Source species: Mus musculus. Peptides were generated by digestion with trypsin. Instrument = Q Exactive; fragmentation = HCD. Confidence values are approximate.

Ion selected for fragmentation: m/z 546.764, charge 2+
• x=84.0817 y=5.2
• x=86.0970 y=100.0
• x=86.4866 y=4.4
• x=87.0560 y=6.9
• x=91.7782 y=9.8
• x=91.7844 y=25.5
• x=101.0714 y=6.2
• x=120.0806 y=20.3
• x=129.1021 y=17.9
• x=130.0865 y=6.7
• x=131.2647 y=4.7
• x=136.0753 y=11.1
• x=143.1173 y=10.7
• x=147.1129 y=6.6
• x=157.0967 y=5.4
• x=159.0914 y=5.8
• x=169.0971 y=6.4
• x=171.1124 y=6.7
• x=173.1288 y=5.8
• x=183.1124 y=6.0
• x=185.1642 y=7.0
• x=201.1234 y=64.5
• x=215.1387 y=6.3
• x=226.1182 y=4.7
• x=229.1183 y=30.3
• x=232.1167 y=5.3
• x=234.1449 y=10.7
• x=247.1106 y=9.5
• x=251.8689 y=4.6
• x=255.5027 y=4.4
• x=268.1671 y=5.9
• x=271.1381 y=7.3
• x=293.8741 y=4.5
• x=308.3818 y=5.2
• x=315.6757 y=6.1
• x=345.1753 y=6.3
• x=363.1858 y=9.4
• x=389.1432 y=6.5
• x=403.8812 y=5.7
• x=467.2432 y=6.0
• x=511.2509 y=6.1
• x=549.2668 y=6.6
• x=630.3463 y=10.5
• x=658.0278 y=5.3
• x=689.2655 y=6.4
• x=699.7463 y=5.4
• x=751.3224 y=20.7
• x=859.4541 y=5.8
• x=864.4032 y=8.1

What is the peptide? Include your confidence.
DLISDWESK
Estimated confidence: firm, 99%

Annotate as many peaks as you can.
imm. K-NH3 (84.0817); imm. L/I (86.0970); y1-H2O+ (129.1021); y1-NH3+ (130.0865); y1+ (147.1129); imm. W (159.0914); a2+ (201.1234); b2+ (229.1183); y2+ (234.1449); y3-H2O+ (345.1753); y3+ (363.1858); internal-SDW (389.1432); y4+ (549.2668); y6+ (751.3224); y7+ (864.4032)

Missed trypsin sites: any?
None present.

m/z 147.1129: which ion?
m/z 147.1129 is due to y1+, that is, the last residue (K), charge 1+.

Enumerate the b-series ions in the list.
b2.

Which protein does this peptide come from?
Microtubule-actin cross-linking factor 1, isoforms 1/2/3/4 (Macf1, Q9QXZ0), residues 4333 to 4341.